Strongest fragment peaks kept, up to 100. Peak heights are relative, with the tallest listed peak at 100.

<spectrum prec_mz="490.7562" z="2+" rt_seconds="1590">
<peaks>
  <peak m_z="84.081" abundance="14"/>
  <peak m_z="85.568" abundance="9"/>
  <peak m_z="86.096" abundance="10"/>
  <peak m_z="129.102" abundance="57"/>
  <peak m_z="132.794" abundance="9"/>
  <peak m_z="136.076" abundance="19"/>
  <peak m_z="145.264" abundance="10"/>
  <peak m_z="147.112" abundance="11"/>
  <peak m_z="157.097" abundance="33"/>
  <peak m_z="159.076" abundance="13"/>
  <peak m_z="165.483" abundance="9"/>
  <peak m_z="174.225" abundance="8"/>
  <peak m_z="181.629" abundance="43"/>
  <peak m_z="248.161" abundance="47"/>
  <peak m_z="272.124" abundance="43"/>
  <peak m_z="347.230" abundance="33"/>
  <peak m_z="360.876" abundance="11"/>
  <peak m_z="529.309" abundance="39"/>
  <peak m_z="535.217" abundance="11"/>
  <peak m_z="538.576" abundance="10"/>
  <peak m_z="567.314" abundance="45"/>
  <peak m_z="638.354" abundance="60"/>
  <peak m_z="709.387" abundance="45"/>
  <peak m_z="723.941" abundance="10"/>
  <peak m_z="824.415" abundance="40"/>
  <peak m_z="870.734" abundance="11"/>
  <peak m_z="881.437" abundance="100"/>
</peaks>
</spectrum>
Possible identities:
1. VGDAAGYVTK, high
Modifications: none | Elemental formula: C43H69N11O15 | Matched intensity: 73% | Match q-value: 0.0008 | Protein: Geranylgeranyl diphosphate reductase, chloroplastic (CHLP, Q9CA67) | Residues: 331-340 | Organism: Arabidopsis thaliana | Peptide ends: one end was not made by the enzyme
Marked peaks: [(84.081, "K-NH3 immonium"), (129.102, "a2+"), (136.076, "Y immonium"), (147.112, "y1+"), (157.097, "b2+"), (248.161, "y2+"), (272.124, "b3+"), (347.230, "y3+"), (567.314, "y5+"), (638.354, "y6+"), (709.387, "y7+"), (824.415, "y8+"), (881.437, "y9+")]

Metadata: Sample organism: Arabidopsis thaliana. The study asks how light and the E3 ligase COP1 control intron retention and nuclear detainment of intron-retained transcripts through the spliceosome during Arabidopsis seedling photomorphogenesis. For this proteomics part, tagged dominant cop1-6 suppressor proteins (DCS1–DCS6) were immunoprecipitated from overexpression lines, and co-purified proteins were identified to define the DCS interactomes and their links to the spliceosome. Sample details: genotype: DCS2 overexpression (YFP tag); treatment: immunoprecipitation bait DCS2 (YFP tag). Digestion enzyme: trypsin. The instrument in this experiment was Orbitrap Fusion; ions were fragmented by HCD.